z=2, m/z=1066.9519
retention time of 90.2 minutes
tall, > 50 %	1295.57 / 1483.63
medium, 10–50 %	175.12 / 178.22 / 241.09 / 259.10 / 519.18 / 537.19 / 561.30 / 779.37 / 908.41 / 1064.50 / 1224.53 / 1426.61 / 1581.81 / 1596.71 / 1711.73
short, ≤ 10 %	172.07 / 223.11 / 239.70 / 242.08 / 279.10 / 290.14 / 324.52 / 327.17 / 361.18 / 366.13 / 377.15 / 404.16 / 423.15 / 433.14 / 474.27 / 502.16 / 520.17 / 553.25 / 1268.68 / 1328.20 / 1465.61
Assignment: NGSYDIGMAC[+57.0215]GVESMSLADR
How sure: 0.99
Monoisotopic mass: 2131.8973 Da
Error: -3.8 ppm
Backbone bonds with an ion: 16 of 19
Species: Homo sapiens
Explained peaks: 172.07 [b2]; 175.12 [y1]; 241.09 [b3-H2O]; 242.08 [b3-NH3]; 259.10 [b3]; 279.10 [int(YD)]; 290.14 [y2]; 361.18 [y3]; 366.13 [int(SYD)]; 404.16 [b4-H2O]; 423.15 [int(GSYD)]; 474.27 [y4]; 519.18 [b5-H2O]; 520.17 [b5-NH3]; 537.19 [b5]; 561.30 [y5]; 779.37 [y7]; 908.41 [y8]; 1064.50 [y10]; 1224.53 [y11]; 1295.57 [y12]; 1426.61 [y13]; 1465.61 [y14-H2O]; 1483.63 [y14]; 1596.71 [y15]; 1711.73 [y16]

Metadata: The biological source of the sample is Homo sapiens. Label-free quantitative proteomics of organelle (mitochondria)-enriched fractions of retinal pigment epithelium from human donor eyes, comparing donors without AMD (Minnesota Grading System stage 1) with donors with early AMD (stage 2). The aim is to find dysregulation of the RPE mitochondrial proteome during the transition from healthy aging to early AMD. Digestion protease: trypsin. Data were collected on Orbitrap Fusion Lumos.